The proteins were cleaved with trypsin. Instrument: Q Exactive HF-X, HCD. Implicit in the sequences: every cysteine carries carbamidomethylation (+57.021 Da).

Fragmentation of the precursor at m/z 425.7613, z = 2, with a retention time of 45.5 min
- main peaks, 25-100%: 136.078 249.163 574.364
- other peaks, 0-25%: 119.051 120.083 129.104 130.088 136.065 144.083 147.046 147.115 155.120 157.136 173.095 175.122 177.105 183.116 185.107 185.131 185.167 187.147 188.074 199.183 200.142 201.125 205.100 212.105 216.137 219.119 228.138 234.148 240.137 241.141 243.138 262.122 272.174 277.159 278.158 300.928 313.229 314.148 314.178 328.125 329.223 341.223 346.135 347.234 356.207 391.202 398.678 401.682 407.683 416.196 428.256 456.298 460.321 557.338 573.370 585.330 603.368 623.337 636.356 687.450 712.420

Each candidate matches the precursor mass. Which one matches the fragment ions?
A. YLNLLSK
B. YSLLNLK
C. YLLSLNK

YLNLLSK, labeled A. Number of matched b and y ions: 8 for A, 2 for B and 4 for C.

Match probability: 0.99
Fragment assignments:
y1-H2O: 129.10
y1-NH3: 130.09
imm Y: 136.08
y1: 147.12
LS-H2O internal: 183.12
LN-CO internal: 200.14
LS internal: 201.13
y2-H2O: 216.14
LN internal: 228.14
y2: 234.15
a2: 249.16
b2: 277.16
y3-H2O: 329.22
LNL internal: 341.22
y3: 347.23
b3: 391.20
NLLS internal: 428.26
y4: 460.32
y5-NH3: 557.34
y5: 574.36
y6: 687.45